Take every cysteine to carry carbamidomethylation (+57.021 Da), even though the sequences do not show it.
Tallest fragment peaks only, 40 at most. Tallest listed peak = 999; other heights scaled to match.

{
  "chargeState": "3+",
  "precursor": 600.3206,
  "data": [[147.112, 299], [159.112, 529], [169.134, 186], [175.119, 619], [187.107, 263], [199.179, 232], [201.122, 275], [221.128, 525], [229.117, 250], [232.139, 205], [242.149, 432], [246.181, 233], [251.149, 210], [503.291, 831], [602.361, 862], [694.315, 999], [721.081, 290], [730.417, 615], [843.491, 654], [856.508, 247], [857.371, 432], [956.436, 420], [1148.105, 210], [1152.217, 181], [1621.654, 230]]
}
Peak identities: 694.315: b6, 602.361: y5, 503.291: y4, 843.491: y7, 175.119: y1, 730.417: y6, 159.112: internal VS-CO, 242.149: internal LQ, 857.371: b7, 956.436: b8, 201.122: internal SL, 187.107: internal VS, 251.149: b2
ID: LHADQEYVLQVSLQR (prob. 99%)
Modified residues: none | Chemical formula: C79H127N23O25 | Monoisotopic mass: 1797.9373 Da | Backbone bonds with an ion: 8 of 14 | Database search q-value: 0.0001 | Source protein: Activating signal cointegrator 1 complex subunit 3 (ASCC3, Q8N3C0) | Species: Homo sapiens | Observed mass: 1797.940 Da | Order taken from the database: L1-H2, A3-E6, S12-Q14

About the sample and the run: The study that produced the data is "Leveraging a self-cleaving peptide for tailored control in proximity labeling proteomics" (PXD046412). The material is from Homo sapiens. Conditions of this sample: material: cells; extract: streptavidin pull-down of biotinylated proteins. The proteins were cleaved with trypsin. Acquired on Q Exactive HF. The software merged each recognised isotope cluster into one peak at charge 1.